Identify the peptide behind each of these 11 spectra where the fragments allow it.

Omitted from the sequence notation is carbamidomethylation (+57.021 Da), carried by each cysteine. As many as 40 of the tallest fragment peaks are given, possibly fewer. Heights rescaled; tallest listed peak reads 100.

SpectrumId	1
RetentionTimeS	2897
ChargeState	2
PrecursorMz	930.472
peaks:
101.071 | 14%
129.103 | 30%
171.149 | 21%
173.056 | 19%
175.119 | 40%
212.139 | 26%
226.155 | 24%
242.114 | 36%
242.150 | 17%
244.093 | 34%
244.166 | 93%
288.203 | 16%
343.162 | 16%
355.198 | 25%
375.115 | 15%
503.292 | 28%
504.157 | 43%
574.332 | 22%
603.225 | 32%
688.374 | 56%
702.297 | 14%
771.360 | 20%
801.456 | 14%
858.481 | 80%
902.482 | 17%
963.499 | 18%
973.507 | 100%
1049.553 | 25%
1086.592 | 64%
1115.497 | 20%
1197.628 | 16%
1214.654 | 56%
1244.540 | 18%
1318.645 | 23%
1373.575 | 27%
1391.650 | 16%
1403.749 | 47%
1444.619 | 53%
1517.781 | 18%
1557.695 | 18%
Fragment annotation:
175.119	y1 +R
902.482	y8
1049.553	y9 +F
1403.749	y13
1517.781	y14 +N
173.056	b1 +(carb)-E
244.093	b2 +A
343.162	b3 +V
Match: (carb)-EAVNPGSLFGYSVALHR, probability 35%; none of these, probability 65%
Observed mass: 1858.929 Da

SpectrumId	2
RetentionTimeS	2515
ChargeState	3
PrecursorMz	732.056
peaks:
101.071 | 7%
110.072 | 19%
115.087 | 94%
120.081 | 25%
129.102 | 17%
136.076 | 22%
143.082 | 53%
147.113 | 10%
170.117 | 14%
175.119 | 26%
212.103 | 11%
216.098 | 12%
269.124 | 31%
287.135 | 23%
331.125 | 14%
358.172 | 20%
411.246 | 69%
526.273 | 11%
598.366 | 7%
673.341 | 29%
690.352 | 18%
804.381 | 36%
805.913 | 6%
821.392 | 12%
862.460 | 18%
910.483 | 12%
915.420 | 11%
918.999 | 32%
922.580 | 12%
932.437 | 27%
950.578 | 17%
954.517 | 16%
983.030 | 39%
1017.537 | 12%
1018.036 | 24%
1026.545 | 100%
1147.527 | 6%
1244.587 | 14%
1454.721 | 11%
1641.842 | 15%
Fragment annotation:
175.119	y1 +R
411.246	y3 +HV
526.273	y4 +D
673.341	y5 +F
804.381	y6 +M
932.437	y7 +Q
1147.527	y9 +SQ
1244.587	y10 +P
1454.721	y12 +PL
805.913	y13++ +R
862.460	y14++ +I
918.999	y15++ +L
954.517	y16++ +A
983.030	y17++ +G
1026.545	y18++ +S
143.082	b1 +(carb)-V
287.135	b3 +SG
358.172	b4 +A
950.578	b9
915.420	y7-NH3
910.483	y15-NH3++
1017.537	y18-H2O++
1018.036	y18-NH3++
212.103	b2-H2O
269.124	b3-H2O
115.087	a1
922.580	a9
216.098	internal SQ
101.071	imm Q
110.072	imm H
120.081	imm F
Match: (carb)-VSGALIRPLPSQQMFDHVR, probability 90%
PTMs: carbamylation on the N-terminus
Elemental formula: C96H156N30O27S
Calculated monoisotopic mass: 2193.1477 Da
Observed mass: 2193.146 Da

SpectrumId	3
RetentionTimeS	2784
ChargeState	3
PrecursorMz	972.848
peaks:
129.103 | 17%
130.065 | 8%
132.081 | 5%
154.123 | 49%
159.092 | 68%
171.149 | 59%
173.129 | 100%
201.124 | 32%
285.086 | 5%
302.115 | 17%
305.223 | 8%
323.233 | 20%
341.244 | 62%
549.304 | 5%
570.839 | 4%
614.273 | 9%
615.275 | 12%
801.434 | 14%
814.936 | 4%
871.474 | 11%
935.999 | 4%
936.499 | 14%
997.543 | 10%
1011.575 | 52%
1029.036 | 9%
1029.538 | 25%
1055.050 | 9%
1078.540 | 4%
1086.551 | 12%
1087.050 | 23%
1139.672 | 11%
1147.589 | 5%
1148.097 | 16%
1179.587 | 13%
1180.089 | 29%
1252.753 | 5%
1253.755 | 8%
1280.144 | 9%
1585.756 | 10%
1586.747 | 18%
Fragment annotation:
801.434	y6
1011.575	y8 +PI
1139.672	y9 +K
1252.753	y10 +I
814.936	y13++ +M(ox)ND
871.474	y14++ +L
935.999	y15++ +E
1029.036	y16++ +W
1086.551	y17++ +D
1179.587	y18++ +W
129.103	y1-H2O
1147.589	y18-CH4SO++
201.124	a2
159.092	imm W
936.499	y15++ iso1
1029.538	y16++ iso1
1087.050	y17++ iso1
1148.097	y18-CH4SO++ iso1
1180.089	y18++ iso1
1253.755	y10 iso1
Match: VEKTVWDWELM(ox)NDIKPIWQRPSK picked at isotope +2, probability 90%
PTMs: oxidation on M11
Elemental formula: C134H204N34O37S
Calculated monoisotopic mass: 2913.4847 Da
Observed mass: 2915.522 Da (M+2 peak)

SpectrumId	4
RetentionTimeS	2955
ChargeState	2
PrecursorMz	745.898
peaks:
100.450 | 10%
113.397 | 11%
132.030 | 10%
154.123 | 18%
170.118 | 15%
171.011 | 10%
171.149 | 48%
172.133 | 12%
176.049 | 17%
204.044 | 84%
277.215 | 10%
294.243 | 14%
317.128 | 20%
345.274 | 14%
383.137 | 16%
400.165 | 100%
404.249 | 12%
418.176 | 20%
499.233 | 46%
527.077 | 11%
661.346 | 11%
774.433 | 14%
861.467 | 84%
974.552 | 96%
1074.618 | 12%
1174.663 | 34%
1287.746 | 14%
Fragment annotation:
404.249	y4
661.346	y6 +QE
774.433	y7 +L
861.467	y8 +S
974.552	y9 +L
1174.663	y11 +TV
1287.746	y12 +L
204.044	b1 +(carb)-C
317.128	b2 +L
418.176	b3 +T
400.165	b3-H2O
499.233	b4-H2O
176.049	a1
Match: (carb)-CLTVLSLQESGLK, probability 90%
PTMs: carbamylation on the N-terminus
Elemental formula: C63H111N17O22S
Calculated monoisotopic mass: 1489.7810 Da
Observed mass: 1489.781 Da

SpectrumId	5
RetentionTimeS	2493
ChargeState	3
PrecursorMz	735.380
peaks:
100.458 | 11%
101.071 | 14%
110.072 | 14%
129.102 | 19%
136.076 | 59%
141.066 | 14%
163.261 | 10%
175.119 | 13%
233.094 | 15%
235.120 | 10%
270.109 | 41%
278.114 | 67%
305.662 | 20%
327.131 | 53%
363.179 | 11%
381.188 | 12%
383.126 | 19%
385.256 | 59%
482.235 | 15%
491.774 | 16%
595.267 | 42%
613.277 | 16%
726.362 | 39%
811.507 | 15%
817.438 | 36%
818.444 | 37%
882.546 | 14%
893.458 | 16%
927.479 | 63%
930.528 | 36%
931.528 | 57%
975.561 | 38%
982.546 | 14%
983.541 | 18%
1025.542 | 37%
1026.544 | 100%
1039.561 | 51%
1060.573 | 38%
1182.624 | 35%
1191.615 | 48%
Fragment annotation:
982.546	y8
491.774	y8++
1039.561	y9 +G
381.188	b3 +(carb)-HTV
482.235	b4 +T
613.277	b5 +M
726.362	b6 +I
129.102	y1-H2O
975.561	y9-CH4SO
363.179	b3-H2O
595.267	b5-H2O
110.072	imm H
Match: (carb)-HTVTMIPGDGIGPELM(ox)LHVK, probability 40%; none of these, probability 60%
Observed mass: 2203.118 Da

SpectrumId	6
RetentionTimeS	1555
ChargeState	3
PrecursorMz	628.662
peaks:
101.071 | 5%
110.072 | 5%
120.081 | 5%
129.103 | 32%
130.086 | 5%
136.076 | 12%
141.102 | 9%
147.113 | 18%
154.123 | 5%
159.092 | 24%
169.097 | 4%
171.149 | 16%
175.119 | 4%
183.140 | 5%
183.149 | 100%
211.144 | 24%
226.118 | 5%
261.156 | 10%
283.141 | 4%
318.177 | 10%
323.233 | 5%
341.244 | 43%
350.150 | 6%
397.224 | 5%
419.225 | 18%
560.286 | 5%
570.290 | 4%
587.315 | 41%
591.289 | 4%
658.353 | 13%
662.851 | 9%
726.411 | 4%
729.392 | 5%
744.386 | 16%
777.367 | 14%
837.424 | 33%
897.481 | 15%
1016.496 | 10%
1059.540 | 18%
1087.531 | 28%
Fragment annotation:
147.113	y1 +K
261.156	y2 +N
318.177	y3 +G
419.225	y4 +T
587.315	y6 +PA
658.353	y7 +A
729.392	y8 +A
897.481	y10 +PA
662.851	y14++
744.386	y15++ +Y
837.424	y16++ +W
211.144	b2 +PI
397.224	b3 +W
560.286	b4 +Y
129.103	y1-H2O
130.086	y1-NH3
570.290	y6-NH3
183.149	a2
141.102	internal PA-CO
169.097	internal PA
350.150	internal WY
136.076	imm Y
159.092	imm W
Match: PIWYVGRDPAAAPATGNK, probability 99%
PTMs: none
Elemental formula: C86H130N24O24
Calculated monoisotopic mass: 1882.9690 Da
Observed mass: 1882.964 Da

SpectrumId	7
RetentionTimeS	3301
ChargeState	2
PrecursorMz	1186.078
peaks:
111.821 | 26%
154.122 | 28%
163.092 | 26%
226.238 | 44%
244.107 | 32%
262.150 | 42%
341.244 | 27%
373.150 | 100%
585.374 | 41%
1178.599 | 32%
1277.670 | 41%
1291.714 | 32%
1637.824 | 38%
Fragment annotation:
262.150	y2 +SR
585.374	y5 +PII
1178.599	y10
244.107	b2 +GW
373.150	b3 +E
Match: GWEVLESDLYAM(ox)NFNPIISR picked at isotope +1, probability 90%
PTMs: oxidation on M12
Elemental formula: C107H160N26O33S
Calculated monoisotopic mass: 2369.1362 Da
Observed mass: 2370.141 Da (M+1 peak)

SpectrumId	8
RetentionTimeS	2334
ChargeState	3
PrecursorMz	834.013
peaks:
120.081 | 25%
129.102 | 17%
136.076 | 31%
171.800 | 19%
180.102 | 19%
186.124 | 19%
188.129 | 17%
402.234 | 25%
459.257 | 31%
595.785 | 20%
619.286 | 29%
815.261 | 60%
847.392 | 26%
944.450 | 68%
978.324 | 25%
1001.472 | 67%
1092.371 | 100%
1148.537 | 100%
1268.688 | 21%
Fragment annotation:
402.234	y4
459.257	y5 +G
619.286	y6 +C
847.392	y8 +DI
944.450	y9 +P
1001.472	y10 +G
1148.537	y11 +F
815.261	b7
978.324	b8 +Y
1092.371	b9 +N
129.102	y1-H2O
120.081	imm F
136.076	imm Y
Match: (carb)-DMHGDSEYNIM(ox)FGPDICGPGTK, probability 30%; none of these, probability 70%
Observed mass: 2499.017 Da

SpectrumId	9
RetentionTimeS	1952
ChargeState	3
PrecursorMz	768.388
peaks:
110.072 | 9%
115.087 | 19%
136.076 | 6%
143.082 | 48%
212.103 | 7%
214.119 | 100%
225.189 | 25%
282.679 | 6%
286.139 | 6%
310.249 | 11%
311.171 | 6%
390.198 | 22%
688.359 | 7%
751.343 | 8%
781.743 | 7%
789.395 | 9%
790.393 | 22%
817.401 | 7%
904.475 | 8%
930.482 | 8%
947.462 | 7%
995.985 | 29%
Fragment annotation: nothing assigned
Match: no reliable match
Observed mass: 2302.142 Da

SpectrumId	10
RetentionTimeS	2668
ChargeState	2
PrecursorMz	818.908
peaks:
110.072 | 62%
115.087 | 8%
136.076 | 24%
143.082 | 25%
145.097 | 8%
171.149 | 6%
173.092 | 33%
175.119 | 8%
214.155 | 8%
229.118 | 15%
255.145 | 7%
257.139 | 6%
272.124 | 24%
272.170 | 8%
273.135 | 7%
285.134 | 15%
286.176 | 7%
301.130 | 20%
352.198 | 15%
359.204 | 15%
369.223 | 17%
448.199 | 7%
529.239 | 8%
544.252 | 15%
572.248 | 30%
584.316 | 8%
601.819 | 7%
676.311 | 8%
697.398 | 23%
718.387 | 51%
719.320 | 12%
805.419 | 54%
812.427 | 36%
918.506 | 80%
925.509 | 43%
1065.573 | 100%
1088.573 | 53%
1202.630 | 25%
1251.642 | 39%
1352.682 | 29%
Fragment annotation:
175.119	y1 +R
272.170	y2 +P
359.204	y3 +S
718.387	y6 +PYV
805.419	y7 +S
918.506	y8 +L
1065.573	y9 +F
1202.630	y10 +H
601.819	y10++
143.082	b1 +(carb)-V
272.124	b2 +E
572.248	b4 +YH
719.320	b5 +F
255.145	y2-NH3
115.087	a1
544.252	a4
257.139	internal HF-CO
273.135	internal YH-CO
285.134	internal HF
301.130	internal YH
448.199	internal YHF
110.072	imm H
136.076	imm Y
Match: (carb)-VEYHFLSPYVSPR, probability 85%; none of these, probability 15%
PTMs: carbamylation on the N-terminus
Elemental formula: C77H109N19O21
Calculated monoisotopic mass: 1635.8045 Da
Observed mass: 1635.801 Da

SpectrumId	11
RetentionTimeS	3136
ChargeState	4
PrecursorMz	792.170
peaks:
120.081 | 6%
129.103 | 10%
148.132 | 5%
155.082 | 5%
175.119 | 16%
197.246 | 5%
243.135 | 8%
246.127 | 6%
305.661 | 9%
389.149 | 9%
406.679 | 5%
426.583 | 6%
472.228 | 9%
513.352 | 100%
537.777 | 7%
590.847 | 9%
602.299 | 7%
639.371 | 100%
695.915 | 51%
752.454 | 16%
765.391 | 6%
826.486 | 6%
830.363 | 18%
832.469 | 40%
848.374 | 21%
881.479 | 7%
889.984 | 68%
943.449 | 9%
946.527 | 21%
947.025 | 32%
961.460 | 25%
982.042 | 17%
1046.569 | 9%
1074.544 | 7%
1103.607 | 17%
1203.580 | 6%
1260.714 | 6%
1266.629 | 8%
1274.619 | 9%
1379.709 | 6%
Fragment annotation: nothing assigned
Match: none found
Observed mass: 3164.651 Da

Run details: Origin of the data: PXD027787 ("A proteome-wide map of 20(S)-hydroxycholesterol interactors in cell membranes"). The origin of the sample is Mus musculus. The sample: strain: NIH3T3; material: cell lysate; extract: biotinylated 20(S)-hydroxycholesterol probe pulldown. Enzymatic digestion was performed using trypsin. Fragmentation method: HCD.